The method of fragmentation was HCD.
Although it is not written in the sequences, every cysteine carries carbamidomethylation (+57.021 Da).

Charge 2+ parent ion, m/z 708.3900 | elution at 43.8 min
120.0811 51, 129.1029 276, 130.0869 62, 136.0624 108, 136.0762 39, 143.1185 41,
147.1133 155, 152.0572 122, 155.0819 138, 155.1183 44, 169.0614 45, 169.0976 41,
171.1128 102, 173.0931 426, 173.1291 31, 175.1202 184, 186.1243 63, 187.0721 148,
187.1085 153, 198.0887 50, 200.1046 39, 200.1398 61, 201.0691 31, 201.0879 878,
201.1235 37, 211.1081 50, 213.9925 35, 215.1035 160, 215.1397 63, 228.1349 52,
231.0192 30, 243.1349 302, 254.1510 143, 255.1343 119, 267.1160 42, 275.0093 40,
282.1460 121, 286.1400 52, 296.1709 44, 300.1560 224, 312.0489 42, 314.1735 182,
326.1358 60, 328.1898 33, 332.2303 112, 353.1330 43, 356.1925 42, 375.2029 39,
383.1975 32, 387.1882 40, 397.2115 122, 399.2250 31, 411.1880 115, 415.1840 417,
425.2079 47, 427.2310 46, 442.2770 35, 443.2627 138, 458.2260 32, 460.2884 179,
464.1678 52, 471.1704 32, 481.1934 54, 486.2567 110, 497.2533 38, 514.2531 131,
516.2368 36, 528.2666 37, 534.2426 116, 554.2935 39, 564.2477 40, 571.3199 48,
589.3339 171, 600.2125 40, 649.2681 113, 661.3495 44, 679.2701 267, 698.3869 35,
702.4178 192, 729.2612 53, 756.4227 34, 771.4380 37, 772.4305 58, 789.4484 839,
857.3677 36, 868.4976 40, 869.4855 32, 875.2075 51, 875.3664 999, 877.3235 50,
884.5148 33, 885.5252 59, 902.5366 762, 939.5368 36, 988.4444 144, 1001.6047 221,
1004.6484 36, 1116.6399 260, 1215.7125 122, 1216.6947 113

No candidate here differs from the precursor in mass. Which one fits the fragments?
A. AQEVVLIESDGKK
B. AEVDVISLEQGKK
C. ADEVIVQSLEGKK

Candidate B, AEVDVISLEQGKK. Compare the matched b and y ions: 4 for A, 13 for B and 7 for C.

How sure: 99%
Marked peaks: y1 147.1133, y3 332.2303, y4 460.2884, y5 589.3339, y6 702.4178, y7 789.4484, y8 902.5366, y9 1001.6047, y10 1116.6399, b2 201.0879, b3 300.1560, b4 415.1840, b5 514.2531, y1-H2O 129.1029, y1-NH3 130.0869, y4-H2O 442.2770, y4-NH3 443.2627, y5-H2O 571.3199, y7-H2O 771.4380, y7-NH3 772.4305, b3-H2O 282.1460, a2 173.0931, a4 387.1882, a5 486.2567, internal IS-CO 173.1291, internal GK 186.1243, internal VD-CO 187.1085, internal IS 201.1235, internal VD 215.1035, internal LE-CO 215.1397, internal LE 243.1349, internal VDV 314.1735, internal DVI 328.1898, internal SLEQ 458.2260